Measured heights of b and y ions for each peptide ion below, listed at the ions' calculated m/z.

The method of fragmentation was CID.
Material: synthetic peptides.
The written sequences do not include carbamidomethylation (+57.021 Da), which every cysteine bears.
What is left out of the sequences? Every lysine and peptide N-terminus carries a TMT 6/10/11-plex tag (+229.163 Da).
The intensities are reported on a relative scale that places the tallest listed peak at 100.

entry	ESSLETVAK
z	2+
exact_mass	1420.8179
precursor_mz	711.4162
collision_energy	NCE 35
#mass/charge;INTENSITY;label
359.213;39;b1
376.276;50;y1
445.281;1;y6++
446.245;27;b2
447.313;93;y2
532.313;2;y8++
533.277;40;b3
546.381;36;y3
646.361;48;b4
647.429;100;y4
775.404;88;b5
776.472;73;y5
876.451;46;b6
889.556;31;y6
975.520;42;b7
976.588;44;y7
1046.557;38;b8
1063.620;58;y8

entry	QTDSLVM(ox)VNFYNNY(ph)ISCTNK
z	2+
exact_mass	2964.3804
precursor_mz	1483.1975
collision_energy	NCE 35
#mass/charge;INTENSITY;label
459.276;6;b2
490.319;7;y2
574.303;85;b3
591.366;11;y3
661.335;25;b4
751.397;20;y4
774.419;56;b5
838.429;57;y5
866.884;7;y11++
873.488;100;b6
923.905;4;y12++
951.513;26;y6
973.439;12;y13++
1020.523;81;b7
1046.957;9;y14++
1096.491;13;y15++
1119.592;57;b8
1153.033;18;y16++
1194.543;44;y7
1196.549;30;y17++
1233.635;56;b9
1304.587;39;y19++
1308.586;56;y8
1380.703;55;b10
1422.629;53;y9
1543.766;31;b11
1585.692;50;y10
1657.809;29;b12
1732.760;46;y11
1771.852;19;b13
1846.803;66;y12
1945.872;18;y13

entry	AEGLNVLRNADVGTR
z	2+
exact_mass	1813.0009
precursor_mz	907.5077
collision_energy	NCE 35
#mass/charge;INTENSITY;label
301.207;2;b1
333.188;1;y3
430.250;6;b2
432.257;84;y4
487.271;2;b3
547.283;2;y5
598.851;2;b9++
600.355;3;b4
618.321;3;y6
634.370;1;b10++
691.883;23;b11++
692.886;39;y13++
714.398;6;b5
732.363;12;y7
741.417;4;b12++
757.408;2;y14++
769.928;3;b13++
813.467;6;b6
820.452;10;b14++
926.551;3;b7
1082.652;4;b8
1100.617;2;y10
1196.695;1;b9
1267.732;2;b10
1382.759;100;b11
1384.766;28;y13
1481.827;1;b12
1639.896;3;b14

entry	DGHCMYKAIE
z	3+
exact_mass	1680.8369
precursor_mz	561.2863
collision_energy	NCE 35
#mass/charge;INTENSITY;label
261.145;4;y2
345.197;12;b1
350.158;100;b4++
402.219;15;b2
415.678;65;b5++
497.210;23;b6++
539.278;62;b3
572.291;12;y7++
669.331;8;y9++
675.839;46;b7++
689.440;35;y4
699.308;8;b4
711.357;38;b8++
767.899;8;b9++
852.503;38;y5
983.543;12;y6

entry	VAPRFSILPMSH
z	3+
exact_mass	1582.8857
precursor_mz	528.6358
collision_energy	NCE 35
#mass/charge;INTENSITY;label
156.077;6;y1
243.109;4;y2
327.218;2;b4++
400.276;1;b2
444.269;3;b6++
471.202;7;y4
500.811;4;b7++
557.353;26;b8++
584.286;2;y5
605.879;10;b9++
653.430;2;b4
671.399;52;b10++
714.915;100;b11++
1113.698;1;b8

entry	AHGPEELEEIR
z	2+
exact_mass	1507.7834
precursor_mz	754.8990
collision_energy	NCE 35
#mass/charge;INTENSITY;label
288.203;50;y2
301.207;36;b1
361.195;3;b5++
417.246;19;y3
425.716;23;b6++
438.266;42;b2
459.232;1;y7++
482.258;11;b7++
495.288;26;b3
546.288;25;y4
592.340;2;b4
604.799;37;y10++
611.301;55;b9++
659.372;41;y5
667.843;7;b10++
721.383;28;b5
788.415;26;y6
850.426;37;b6
917.457;3;y7
963.510;14;b7
1014.510;53;y8
1071.532;100;y9
1092.552;33;b8
1208.591;66;y10
1221.595;75;b9
1334.679;19;b10

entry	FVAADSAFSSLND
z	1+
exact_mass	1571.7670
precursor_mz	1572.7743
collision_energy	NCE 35
#mass/charge;INTENSITY;label
448.204;3;y4
476.307;13;b2
547.344;16;b3
618.381;19;b4
682.304;1;y6
733.408;100;b5
820.440;30;b6
891.477;52;b7
1026.438;1;y10
1038.546;69;b8
1097.475;6;y11
1125.578;36;b9
1212.610;19;b10
1325.694;19;b11
1439.737;60;b12

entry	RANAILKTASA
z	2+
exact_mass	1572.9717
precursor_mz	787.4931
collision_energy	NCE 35
#mass/charge;INTENSITY;label
386.271;12;b1
457.308;5;b2
466.803;5;y7++
502.321;2;y8++
559.343;5;y9++
571.351;9;b3
613.411;46;b7++
642.388;19;b4
663.935;54;b8++
699.453;100;b9++
706.430;27;y5
742.969;79;b10++
755.473;84;b5
819.514;17;y6
868.557;15;b6
932.598;10;y7
1003.635;9;y8
1117.678;12;y9
1188.715;21;y10
1225.814;3;b7
1326.862;1;b8

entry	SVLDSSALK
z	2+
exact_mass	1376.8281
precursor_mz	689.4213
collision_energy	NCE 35
#mass/charge;INTENSITY;label
317.202;15;b1
376.276;23;y1
416.271;19;b2
489.360;14;y2
529.355;18;b3
560.397;11;y3
644.382;100;b4
647.429;11;y4
731.414;7;b5
734.461;97;y5
818.446;8;b6
849.488;26;y6
889.483;15;b7
962.572;25;y7
1002.567;16;b8
1061.640;11;y8

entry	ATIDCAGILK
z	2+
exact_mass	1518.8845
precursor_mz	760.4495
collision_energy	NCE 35
#mass/charge;INTENSITY;label
301.207;12;b1
376.276;30;y1
402.255;16;b2
489.360;31;y2
515.339;11;b3
602.444;6;y3
630.366;100;b4
659.465;27;y4
730.502;15;y5
790.397;11;b5
861.434;16;b6
890.533;87;y6
918.455;17;b7
1005.560;32;y7
1031.539;30;b8
1118.644;14;y8
1144.623;29;b9
1219.692;23;y9

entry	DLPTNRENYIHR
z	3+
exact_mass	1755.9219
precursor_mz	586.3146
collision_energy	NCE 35
#mass/charge;INTENSITY;label
175.119;9;y1
294.666;2;y4++
312.178;5;y2
345.197;33;b1
416.209;2;y6++
425.262;5;y3
458.281;19;b2
463.766;11;b6++
494.260;2;y7++
528.288;16;b7++
551.281;5;y8++
555.334;6;b3
650.331;12;y10++
656.382;7;b4
666.841;34;b9++
702.368;11;y5
706.873;100;y11++
723.383;53;b10++
770.425;12;b5
791.912;94;b11++
831.411;8;y6
1101.555;1;y8
1332.675;1;b9
1445.759;5;b10

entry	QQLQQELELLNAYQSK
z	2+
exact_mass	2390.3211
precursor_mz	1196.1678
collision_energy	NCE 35
#mass/charge;INTENSITY;label
358.229;13;b1
376.276;12;y1
463.308;27;y2
486.287;31;b2
591.366;28;y3
599.371;30;b3
727.430;43;b4
754.430;43;y4
825.467;43;y5
855.489;41;b5
939.510;100;y6
984.531;75;b6
1052.594;69;y7
1097.615;58;b7
1165.678;74;y8
1226.658;94;b8
1294.720;50;y9
1339.742;75;b9
1407.804;49;y10
1452.826;56;b10
1536.847;29;y11
1566.869;28;b11
1637.906;25;b12
1664.906;23;y12
1792.964;14;y13
1800.969;11;b13
1906.048;11;y14
1929.028;9;b14

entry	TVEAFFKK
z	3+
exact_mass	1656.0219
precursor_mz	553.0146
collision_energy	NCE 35
#mass/charge;INTENSITY;label
331.218;27;b1
367.270;15;y2++
376.276;35;y1
430.286;23;b2
440.805;42;y3++
514.339;39;y4++
549.857;2;y5++
559.329;30;b3
614.379;59;y6++
630.366;20;b4
641.384;43;b7++
663.913;100;y7++
733.534;22;y2
777.434;16;b5
880.602;9;y3
924.503;8;b6
1027.670;6;y4
1098.708;4;y5
1227.750;1;y6
1326.819;2;y7

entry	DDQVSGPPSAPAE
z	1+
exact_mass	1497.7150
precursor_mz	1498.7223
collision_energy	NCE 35
#mass/charge;INTENSITY;label
460.224;14;b2
588.283;21;b3
668.325;17;y7
687.351;31;b4
725.346;2;y8
774.383;29;b5
812.378;1;y9
831.405;45;b6
911.447;1;y10
928.457;13;b7
1025.510;4;b8
1039.505;3;y11
1112.542;41;b9
1154.532;1;y12
1183.579;100;b10
1280.632;3;b11
1351.669;23;b12